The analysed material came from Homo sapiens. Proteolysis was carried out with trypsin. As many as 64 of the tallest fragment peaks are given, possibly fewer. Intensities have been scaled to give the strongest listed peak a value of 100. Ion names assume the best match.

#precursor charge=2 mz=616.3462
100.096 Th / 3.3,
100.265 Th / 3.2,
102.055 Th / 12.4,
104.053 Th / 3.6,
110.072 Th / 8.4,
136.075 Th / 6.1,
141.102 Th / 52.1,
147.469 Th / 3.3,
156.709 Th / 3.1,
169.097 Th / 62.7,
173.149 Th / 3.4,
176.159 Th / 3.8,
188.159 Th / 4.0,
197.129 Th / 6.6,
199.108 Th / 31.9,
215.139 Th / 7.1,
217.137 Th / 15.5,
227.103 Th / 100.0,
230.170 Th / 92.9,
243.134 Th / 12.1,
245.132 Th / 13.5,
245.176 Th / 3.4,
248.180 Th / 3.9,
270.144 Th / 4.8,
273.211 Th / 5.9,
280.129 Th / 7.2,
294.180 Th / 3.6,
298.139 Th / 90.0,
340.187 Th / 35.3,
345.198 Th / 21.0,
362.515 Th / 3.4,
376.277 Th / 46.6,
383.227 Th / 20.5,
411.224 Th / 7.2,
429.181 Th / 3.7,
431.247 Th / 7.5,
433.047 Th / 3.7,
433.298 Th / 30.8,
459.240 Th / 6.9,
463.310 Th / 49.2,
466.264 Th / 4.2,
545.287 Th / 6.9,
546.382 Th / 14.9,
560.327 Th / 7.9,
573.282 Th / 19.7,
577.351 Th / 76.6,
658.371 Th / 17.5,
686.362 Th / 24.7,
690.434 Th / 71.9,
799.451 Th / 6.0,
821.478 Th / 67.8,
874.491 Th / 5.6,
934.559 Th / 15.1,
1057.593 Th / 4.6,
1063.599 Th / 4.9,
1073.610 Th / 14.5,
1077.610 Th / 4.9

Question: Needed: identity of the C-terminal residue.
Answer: Lysine, i.e. K.

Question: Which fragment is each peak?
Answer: 376.277 y1+ +K[TMT6plex] | 463.310 y2+ +S | 577.351 y3+ +N | 690.434 y4+ +L | 821.478 y5+ +M | 934.559 y6+ +I | 1063.599 y7+ +E | 169.097 b2+ +AP | 298.139 b3+ +E | 411.224 b4+ +I | 560.327 y3-NH3+ | 280.129 b3-H2O+ | 141.102 a2+ | 270.144 a3+ | 383.227 a4+ | 199.108 internal PE-CO | 215.139 internal EI-CO | 217.137 internal IM-CO | 227.103 internal PE | 243.134 internal EI | 245.132 internal IM | 340.187 internal PEI | 102.055 imm. E | 104.053 imm. M | 230.170 whole tag

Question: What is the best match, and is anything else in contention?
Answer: APEIMLNSK[TMT6plex]
Match probability: 90%
Also possible: none close